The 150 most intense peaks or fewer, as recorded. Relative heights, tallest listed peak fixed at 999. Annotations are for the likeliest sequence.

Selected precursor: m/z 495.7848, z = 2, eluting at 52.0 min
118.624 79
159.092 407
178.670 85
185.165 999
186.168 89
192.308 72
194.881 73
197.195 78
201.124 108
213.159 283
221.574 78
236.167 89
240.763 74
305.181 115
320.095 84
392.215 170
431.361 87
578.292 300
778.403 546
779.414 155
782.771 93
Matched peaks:
y3 +SAK	305.181
y4 +S	392.215
y5 +W	578.292
y7 +SI	778.403
b2 +VI	213.159
y2-NH3	201.124
a2	185.165
imm W	159.092
a2 isotope	186.168
Peptide: VISIWSSAK
Certainty: confident
Competing matches: none
Modifications: none
Molecular formula: C46H75N11O13
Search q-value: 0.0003
From protein: DNA-directed RNA polymerase subunit beta' (rpoC, A0AAP3YIJ0)
Taxon: Bacillus amyloliquefaciens
Neutral mass: 989.555 Da
Residues whose order the peaks leave open: V1-I2, S3-I4, S7-K9

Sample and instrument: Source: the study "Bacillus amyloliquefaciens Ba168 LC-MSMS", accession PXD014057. Origin (species): Bacillus amyloliquefaciens. Experimental condition: strain: Ba168 (CGMCC 6462); material: culture supernatant proteins; medium: inorganic nitrogen medium (glucose, ammonium sulfate); time: 72 h; extract: ammonium sulfate precipitate, tryptic digest. Proteins were subjected to digestion with trypsin. The measurements were made on Q Exactive.